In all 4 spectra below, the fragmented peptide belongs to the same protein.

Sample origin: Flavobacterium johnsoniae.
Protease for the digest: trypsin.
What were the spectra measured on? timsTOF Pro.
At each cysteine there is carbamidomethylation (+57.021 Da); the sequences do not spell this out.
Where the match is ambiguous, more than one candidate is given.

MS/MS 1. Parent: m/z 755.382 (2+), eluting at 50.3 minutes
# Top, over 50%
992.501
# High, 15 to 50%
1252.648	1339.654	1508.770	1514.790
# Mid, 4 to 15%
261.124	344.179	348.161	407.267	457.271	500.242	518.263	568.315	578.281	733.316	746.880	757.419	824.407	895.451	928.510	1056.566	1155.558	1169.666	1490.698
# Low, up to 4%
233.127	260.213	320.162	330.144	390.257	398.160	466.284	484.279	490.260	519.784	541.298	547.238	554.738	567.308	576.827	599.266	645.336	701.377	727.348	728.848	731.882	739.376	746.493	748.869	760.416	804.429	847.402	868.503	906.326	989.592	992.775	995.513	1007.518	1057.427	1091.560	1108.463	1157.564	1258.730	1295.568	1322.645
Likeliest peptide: GLSPYPAAWCFLK (99%)
Peak annotations: y8 at 992.501, y11 at 1339.654, y7 at 895.451, prec-17^2+ at 746.880, y9^2+ at 578.281, int. PAAWCF at 733.316, y6 at 824.407, b5-18 at 500.242, y9 at 1155.558, int. PY at 261.124, b5 at 518.263, y3 at 407.267, int. PY-28 at 233.127, y11-17 at 1322.645, b8-18 at 739.376

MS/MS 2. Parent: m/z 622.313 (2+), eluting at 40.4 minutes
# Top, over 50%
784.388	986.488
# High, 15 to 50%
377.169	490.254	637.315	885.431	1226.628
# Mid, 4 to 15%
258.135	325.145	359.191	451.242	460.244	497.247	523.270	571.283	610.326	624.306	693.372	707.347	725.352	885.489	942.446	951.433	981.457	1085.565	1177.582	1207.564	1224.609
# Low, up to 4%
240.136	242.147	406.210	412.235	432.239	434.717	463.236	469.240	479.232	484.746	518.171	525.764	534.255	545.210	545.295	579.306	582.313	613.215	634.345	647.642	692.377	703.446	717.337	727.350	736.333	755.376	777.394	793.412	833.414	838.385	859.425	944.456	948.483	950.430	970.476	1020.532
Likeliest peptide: TGVTTFFIDDK (99%)
Peak annotations: y8 at 986.488, y6 at 784.388, y7 at 885.431, y5 at 637.315, y3 at 377.169, y4 at 490.254, y9 at 1085.565, b5 at 460.244, b4 at 359.191, y7-17^2+ at 434.717, b3-18 at 240.136, y8-18^2+ at 484.746

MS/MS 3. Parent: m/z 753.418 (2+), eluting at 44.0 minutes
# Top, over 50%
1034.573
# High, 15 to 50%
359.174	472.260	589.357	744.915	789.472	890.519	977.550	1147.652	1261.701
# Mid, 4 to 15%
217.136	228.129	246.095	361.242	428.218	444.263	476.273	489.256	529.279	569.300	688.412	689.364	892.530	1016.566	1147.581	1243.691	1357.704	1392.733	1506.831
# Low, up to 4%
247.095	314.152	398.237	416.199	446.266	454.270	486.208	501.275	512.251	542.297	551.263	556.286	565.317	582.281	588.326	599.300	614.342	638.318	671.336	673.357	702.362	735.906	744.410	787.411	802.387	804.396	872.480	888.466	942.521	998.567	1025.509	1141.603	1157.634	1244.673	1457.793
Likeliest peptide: LMNLGSTTVIDTLK (99%)
Peak annotations: y10 at 1034.573, b3 at 359.174, y12 at 1261.701, y9 at 977.550, y8 at 890.519, y7 at 789.472, y5 at 589.357, y11 at 1147.652, b4 at 472.260, prec-17^2+ at 744.915, y4 at 476.273, a4 at 444.263, y12-18 at 1243.691, a2 at 217.136, y6 at 688.412, y13 at 1392.733, y10-18 at 1016.566, b5 at 529.279, y3 at 361.242, prec-18^2+ at 744.410, y12-17 at 1244.673, int. MNLG at 416.199, y11-18^2+ at 565.317, b5-17 at 512.251

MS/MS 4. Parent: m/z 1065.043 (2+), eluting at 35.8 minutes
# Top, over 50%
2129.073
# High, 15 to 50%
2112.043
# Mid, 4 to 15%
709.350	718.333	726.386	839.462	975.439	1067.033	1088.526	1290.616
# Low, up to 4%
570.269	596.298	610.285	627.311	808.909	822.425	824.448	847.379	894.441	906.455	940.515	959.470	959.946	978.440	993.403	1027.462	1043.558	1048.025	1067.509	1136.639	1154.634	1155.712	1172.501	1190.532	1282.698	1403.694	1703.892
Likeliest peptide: VIENGNVITTIQEDNNDIK (99%)
Peak annotations: prec at 2129.073, y8 at 975.439, b7 at 726.386, b8 at 839.462, y11 at 1290.616, y9 at 1088.526, b7-17 at 709.350, y6 at 718.333, y12 at 1403.694, y7 at 847.379, b8-17 at 822.425, b11-18 at 1136.639, b12 at 1282.698, y14^2+ at 808.909, y16^2+ at 894.441, b6-17 at 610.285, b6 at 627.311, b9 at 940.515, b11 at 1154.634

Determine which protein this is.
Methionyl-tRNA formyltransferase (fmt, A5FNN7).

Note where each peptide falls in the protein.
TGVTTFFIDDK (133-143), LMNLGSTTVIDTLK (170-183), VIENGNVITTIQEDNNDIK (184-202), GLSPYPAAWCFLK (229-241).

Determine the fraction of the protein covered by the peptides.
57/315 residues (18%).